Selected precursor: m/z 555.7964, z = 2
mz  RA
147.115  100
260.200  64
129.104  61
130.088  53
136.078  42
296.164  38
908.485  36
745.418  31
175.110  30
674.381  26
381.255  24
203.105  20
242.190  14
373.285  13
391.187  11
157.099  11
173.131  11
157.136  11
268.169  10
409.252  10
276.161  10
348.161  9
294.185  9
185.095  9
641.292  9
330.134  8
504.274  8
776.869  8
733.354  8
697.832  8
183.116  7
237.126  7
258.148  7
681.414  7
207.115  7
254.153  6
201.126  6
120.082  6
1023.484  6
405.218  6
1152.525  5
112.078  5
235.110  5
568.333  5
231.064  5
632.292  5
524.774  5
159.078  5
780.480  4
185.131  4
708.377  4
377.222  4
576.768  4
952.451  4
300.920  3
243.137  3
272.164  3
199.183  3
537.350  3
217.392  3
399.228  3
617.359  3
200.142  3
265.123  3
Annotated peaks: y1 +K 147.115; y2 +E 276.161; y3 +D 391.187; y4 +I 504.274; y5 +L 617.359; y6 +G 674.381; y7 +A 745.418; y8 +Y 908.485; b2 +TT 203.105; y1-H2O 129.104; y1-NH3 130.088; y2-H2O 258.148; b2-H2O 185.095; b3-H2O 348.161; a2 175.110; internal YA-CO 207.115; internal YA 235.110; internal TY-CO 237.126; internal TY 265.123; internal GLID 399.228; internal YAGL 405.218; immonium Y 136.078
Best candidate: TTYAGLIDEK (confidence 99%)
Modifications: none | Monoisotopic mass: 1109.5605 Da | Bond coverage: 8 of 9 | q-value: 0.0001
Probable co-eluting peptide: LSAIEEAEDREEFK/3 at m/z 555.94, with b2 201.126; b3 272.164; y2 294.185; y5 708.377; y7 952.451; y8 1023.484

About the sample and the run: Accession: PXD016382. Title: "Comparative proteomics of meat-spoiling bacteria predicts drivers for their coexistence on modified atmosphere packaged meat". Sample conditions: material: bacterial cells; medium: meat simulation medium; time: exponential growth phase. Enzyme used for proteolysis: trypsin. Setup: Q Exactive HF-X, HCD.